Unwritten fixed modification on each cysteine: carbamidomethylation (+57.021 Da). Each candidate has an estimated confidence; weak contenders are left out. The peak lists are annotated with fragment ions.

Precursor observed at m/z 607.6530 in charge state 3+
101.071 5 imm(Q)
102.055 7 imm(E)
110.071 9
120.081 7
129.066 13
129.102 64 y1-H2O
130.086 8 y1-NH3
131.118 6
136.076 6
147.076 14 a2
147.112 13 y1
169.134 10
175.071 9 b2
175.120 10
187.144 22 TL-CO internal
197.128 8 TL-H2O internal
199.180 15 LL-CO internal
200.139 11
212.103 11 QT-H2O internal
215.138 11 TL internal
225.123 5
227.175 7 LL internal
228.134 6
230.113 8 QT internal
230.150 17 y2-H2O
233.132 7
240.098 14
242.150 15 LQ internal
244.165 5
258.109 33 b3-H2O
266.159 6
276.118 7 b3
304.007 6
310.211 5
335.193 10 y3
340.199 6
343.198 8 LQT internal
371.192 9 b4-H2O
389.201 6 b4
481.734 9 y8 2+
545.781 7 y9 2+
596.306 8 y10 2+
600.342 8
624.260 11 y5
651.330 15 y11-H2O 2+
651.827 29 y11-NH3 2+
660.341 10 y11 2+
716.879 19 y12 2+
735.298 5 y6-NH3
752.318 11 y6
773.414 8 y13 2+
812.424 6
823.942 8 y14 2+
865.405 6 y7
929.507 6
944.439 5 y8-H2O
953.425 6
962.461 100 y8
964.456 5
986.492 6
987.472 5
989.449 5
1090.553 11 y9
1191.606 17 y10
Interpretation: SSTLLQTKPLQCESTK (99%)
Mods: only the fixed ones | Theoretical neutral mass: 1819.9350 Da | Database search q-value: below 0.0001 | From protein: Type I restriction enzyme endonuclease subunit (hsdR, A0AAI8QI75) | Protein positions: 353-368 | Measured neutral mass: 1819.937 Da | Residues whose order the peaks leave open: C12-E13, S14-T15

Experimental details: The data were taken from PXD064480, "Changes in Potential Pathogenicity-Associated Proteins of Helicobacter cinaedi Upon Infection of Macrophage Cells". Species sampled: Helicobacter cinaedi CCUG 18818 = ATCC BAA-847. The sample was digested using trypsin. Acquisition was done on Q Exactive HF.